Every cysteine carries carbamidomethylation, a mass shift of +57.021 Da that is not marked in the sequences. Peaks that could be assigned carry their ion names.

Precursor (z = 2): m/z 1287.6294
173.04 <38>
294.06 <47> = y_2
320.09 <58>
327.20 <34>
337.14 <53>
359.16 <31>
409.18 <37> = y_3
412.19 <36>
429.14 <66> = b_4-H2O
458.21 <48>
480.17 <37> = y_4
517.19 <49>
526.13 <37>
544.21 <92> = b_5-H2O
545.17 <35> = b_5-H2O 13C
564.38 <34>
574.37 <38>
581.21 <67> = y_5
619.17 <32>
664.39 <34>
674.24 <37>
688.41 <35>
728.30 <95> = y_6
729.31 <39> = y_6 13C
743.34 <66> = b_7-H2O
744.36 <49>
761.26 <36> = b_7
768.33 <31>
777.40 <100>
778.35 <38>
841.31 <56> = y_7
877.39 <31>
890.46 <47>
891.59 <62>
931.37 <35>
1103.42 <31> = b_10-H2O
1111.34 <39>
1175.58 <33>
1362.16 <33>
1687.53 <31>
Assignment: ELGFDQAQMTDASLLILFTADM[Oxidation]K, fairly high
Mods: oxidation on M22 | Precursor mass error: +1.9 ppm | Intensity explained: 39% | Bond coverage: 7 of 22 | Protein: Nitroreductase (Tery_2657, Q111H3) | Residues whose order the peaks leave open: E1-A7, Q8-I16, M22-K23

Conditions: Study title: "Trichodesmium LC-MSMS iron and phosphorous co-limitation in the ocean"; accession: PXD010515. Source organism: Trichodesmium erythraeum IMS101. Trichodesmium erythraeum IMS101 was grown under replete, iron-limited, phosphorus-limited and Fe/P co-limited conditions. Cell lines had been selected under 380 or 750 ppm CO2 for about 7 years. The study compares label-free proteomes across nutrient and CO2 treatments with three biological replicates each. Sample details: strain: IMS101. The peptides result from digestion with trypsin. Tandem mass spectra were obtained on Orbitrap Fusion. MS2 resolution: low (0.5 m/z tolerance).